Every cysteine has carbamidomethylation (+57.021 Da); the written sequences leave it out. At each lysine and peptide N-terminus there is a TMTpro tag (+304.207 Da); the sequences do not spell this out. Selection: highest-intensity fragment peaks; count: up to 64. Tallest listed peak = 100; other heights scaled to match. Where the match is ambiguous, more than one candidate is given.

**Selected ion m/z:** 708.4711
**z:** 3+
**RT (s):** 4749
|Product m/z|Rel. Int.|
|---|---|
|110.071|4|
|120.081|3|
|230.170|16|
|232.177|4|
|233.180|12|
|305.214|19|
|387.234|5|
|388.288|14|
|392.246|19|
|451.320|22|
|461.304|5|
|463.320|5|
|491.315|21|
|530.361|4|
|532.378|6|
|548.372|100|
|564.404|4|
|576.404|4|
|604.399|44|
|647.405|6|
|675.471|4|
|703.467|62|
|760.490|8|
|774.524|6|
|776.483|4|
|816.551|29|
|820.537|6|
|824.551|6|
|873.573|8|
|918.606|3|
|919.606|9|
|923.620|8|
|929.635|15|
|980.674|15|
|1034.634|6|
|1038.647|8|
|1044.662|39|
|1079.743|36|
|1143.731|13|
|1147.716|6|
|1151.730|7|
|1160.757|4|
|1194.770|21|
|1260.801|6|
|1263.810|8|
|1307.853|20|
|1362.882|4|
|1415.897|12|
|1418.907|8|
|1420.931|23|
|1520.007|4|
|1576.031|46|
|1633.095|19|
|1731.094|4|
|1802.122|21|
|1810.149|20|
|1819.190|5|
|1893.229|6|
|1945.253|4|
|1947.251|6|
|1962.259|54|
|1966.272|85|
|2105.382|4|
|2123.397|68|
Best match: SVLVIIDVKPK
ID confidence: 99%
Mods: only the fixed ones; Chemical formula: C81[13C]21H178N16[15N]6O24; Precursor error: +0.2 ppm; Matched intensity: 63%; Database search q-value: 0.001; From protein: Proteasome 26S subunit, non-ATPase 7 (Psmd7, D4AEH3); Taxon: Rattus norvegicus; Precursor neutral mass: 2122.391 Da; Termini: one end was not made by the enzyme
Annotation: 451.320 y1, 548.372 y2, 980.674 y3, 1079.743 y4, 1194.770 y5, 1307.853 y6, 1420.931 y7, 1520.007 y8, 1633.095 y9, 392.246 b1, 491.315 b2, 604.399 b3, 703.467 b4, 816.551 b5, 929.635 b6, 1044.662 b7, 1143.731 b8, 1576.031 b9, 530.361 y2-H2O, 463.320 a2, 576.404 a3, 675.471 a4, 2123.397 p, 532.378 internal VK, 647.405 internal DVK, 760.490 internal IDVK, 305.214 tag ion

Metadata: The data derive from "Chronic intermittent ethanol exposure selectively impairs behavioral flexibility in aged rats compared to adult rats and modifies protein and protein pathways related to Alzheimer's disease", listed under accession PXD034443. Species: Rattus norvegicus. The sample: material: hippocampus; time: aged (70 weeks old at start); tmt mix: ethanol gavage and water gavage rats; fraction: 22. Protein digestion was performed with trypsin. Which instrument? Q Exactive HF.